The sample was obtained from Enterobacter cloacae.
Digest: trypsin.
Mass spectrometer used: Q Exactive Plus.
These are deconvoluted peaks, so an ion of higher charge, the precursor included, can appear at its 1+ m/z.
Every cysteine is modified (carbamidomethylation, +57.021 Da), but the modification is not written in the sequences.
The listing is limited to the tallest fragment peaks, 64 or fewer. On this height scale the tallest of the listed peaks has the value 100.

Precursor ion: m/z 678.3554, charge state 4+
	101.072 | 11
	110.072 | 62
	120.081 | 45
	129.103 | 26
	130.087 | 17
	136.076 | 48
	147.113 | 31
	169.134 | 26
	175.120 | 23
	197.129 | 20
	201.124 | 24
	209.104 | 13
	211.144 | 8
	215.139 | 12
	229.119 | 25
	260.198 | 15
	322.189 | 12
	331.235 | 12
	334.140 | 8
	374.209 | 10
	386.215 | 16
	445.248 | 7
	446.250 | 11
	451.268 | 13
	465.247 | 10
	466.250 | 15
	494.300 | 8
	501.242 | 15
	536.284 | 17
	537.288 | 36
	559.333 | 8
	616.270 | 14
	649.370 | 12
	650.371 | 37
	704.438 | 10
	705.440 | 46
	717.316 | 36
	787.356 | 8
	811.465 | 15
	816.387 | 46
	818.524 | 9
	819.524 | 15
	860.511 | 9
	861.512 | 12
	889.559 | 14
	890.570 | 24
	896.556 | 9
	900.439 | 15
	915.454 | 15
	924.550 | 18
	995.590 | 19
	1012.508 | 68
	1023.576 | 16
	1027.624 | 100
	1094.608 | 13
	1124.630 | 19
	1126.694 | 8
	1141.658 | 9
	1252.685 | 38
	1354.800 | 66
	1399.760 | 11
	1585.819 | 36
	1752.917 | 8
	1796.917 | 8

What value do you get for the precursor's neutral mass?
Neutral mass = 4 × (m/z − 1.00728) = 2709.392 Da.

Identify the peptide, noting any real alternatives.
GKRPLMGAIAEQFADIPVVTDDNPR
Match probability: 99%

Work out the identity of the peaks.
y1 = 175.120; y3 = 386.215; y4 = 501.242; y5 = 616.270; y6 = 717.316; y7 = 816.387; y8 = 915.454; y9 = 1012.508; b8 = 811.465; b9 = 924.550; b10 = 995.590; b11 = 1124.630; b12 = 1252.685; b13 = 1399.760; b15 = 1585.819; a9 = 896.556; internal FAD = 334.140; immonium Q = 101.072; immonium F = 120.081

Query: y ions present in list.
y1, y3, y4, y5, y6, y7, y8 and y9.

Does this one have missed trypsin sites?
1: after K2.

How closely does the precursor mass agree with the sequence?
The calculated m/z equals 678.3550; accordingly, the error equals +0.6 ppm.

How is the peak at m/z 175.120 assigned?
Ion: y1. m/z: 175.120. Corresponds to the last residue (R), charge 1+.